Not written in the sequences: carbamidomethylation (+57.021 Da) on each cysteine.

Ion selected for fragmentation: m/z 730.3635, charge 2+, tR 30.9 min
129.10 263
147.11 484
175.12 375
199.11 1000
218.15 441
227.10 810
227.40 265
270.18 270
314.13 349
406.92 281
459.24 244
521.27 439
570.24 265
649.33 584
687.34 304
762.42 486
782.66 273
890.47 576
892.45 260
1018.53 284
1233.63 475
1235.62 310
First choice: PESQQQIQTMAAK (99%)
Chemical formula: C60H102N18O22S
Matched intensity: 71%
Cleavages seen: 9 of 12
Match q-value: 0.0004
Protein: Putative lipoprotein YfiB (yfiB, P07021)
Location: 65-77
Taxon: Escherichia coli
Precursor neutral mass: 1458.712 Da
Residues the ladder does not order: P1-E2, T9-A11
Labelled peaks: a2 199.11 | b2 227.10 | y6 649.33 | y8 890.47 | y7 762.42 | y1 147.11 | y11 1233.63 | y2 218.15 | y5 521.27 | b3 314.13 | y9 1018.53 | b5 570.24 | y1-H2O 129.10

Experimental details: Organisms in this study: Escherichia coli and Saccharomyces cerevisiae. Sample details: material: recombinant Trx-Pol32 RBM (aa 248-264) fusion protein expressed in E. coli; treatment: in vitro kinase reaction with TAP-tagged Cdc5. The peptides result from digestion with trypsin. Peptides were fragmented with HCD and the spectra were recorded on Orbitrap Exploris 480.